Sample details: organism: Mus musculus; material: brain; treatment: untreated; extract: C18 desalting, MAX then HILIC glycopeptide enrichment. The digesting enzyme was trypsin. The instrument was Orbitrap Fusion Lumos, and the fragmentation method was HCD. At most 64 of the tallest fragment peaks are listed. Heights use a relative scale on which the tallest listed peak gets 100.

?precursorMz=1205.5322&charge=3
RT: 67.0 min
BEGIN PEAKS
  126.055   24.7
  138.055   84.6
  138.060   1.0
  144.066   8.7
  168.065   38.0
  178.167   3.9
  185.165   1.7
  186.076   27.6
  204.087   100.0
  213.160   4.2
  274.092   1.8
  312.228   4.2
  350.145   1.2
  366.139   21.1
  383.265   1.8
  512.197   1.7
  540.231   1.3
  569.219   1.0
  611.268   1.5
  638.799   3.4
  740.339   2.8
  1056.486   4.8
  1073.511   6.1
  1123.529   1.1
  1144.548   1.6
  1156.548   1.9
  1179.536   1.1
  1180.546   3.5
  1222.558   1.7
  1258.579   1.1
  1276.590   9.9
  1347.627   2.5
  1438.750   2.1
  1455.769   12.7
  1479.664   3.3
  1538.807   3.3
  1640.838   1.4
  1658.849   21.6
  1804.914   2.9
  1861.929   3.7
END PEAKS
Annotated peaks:
- 1073.511: y10
- 1144.548: y11 +A
- 213.160: b2 +VL
- 312.228: b3 +V
- 383.265: b4 +A
- 1056.486: y10-NH3
- 185.165: a2
- 138.055: ox HexNAc fragment
- 144.066: ox HexNAc fragment
- 168.065: ox HexNAc-2H2O
- 186.076: ox HexNAc-H2O
- 204.087: ox HexNAc
- 366.139: ox HexHexNAc
- 512.197: ox HexHexNAcFuc
- 1455.769: Y0
- 1658.849: Y1
- 1804.914: Y1+Fuc
- 1861.929: Y2
- 540.231: internal PPSEE
- 611.268: internal PPSEEA
Top hit: VLVAPPSEEANTTK, glycosylated (about 2159 Da of glycan, composition uncertain)
Estimated confidence: 90%
Neutral mass: 3613.575 Da